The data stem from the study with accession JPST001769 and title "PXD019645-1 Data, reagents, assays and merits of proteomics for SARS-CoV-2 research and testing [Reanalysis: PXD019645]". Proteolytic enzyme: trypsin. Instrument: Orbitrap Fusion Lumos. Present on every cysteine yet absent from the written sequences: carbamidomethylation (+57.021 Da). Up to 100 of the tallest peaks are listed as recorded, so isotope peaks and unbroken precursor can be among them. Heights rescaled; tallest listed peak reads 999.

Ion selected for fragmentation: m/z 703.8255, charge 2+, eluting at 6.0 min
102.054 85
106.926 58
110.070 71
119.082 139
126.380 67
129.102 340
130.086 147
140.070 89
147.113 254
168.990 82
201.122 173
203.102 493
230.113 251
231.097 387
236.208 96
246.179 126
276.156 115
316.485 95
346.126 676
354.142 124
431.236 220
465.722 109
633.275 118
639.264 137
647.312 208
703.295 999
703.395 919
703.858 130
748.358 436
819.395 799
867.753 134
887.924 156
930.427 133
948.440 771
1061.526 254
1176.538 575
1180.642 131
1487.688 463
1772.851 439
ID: TEDLEATSEHFK
Reliability: 0.99
Mods: none
Molecular formula: C60H91N15O24
Error: +0.2 ppm
Explained intensity: 55%
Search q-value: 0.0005
Order taken from the database: T1-E2, S8-E9, H10-F11
Fragment annotation:
  147.113 y1
  431.236 y3
  647.312 y5
  748.358 y6
  819.395 y7
  948.440 y8
  1061.526 y9
  1176.538 y10
  231.097 b2
  346.126 b3
  129.102 y1-H2O
  130.086 y1-NH3
  930.427 y8-H2O
  465.722 y8-H2O++
  203.102 a2
  354.142 internal SEH
  102.054 imm. E
  110.070 imm. H